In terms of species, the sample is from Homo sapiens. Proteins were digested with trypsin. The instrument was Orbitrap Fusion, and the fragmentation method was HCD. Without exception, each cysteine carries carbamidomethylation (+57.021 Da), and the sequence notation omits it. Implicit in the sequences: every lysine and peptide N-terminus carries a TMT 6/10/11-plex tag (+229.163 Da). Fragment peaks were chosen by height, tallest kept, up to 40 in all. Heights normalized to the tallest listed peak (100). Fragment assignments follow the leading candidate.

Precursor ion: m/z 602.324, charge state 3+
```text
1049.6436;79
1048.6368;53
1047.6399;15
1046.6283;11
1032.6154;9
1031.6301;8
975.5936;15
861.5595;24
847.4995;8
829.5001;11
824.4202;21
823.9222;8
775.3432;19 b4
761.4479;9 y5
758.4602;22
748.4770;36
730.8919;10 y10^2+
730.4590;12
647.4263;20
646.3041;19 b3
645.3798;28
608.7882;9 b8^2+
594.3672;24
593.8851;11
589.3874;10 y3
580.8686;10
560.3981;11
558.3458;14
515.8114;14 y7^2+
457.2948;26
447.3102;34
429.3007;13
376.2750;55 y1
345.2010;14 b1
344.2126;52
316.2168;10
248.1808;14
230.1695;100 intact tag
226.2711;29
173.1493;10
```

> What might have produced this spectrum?
DWDEIRGDNVK
Probability: 0.99

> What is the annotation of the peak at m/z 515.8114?
Ion y7^2+ is the peak at m/z 515.8114: the last 7 residues (IRGDNVK), charge 2+.

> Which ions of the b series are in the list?
b1, b3, b4 and b8.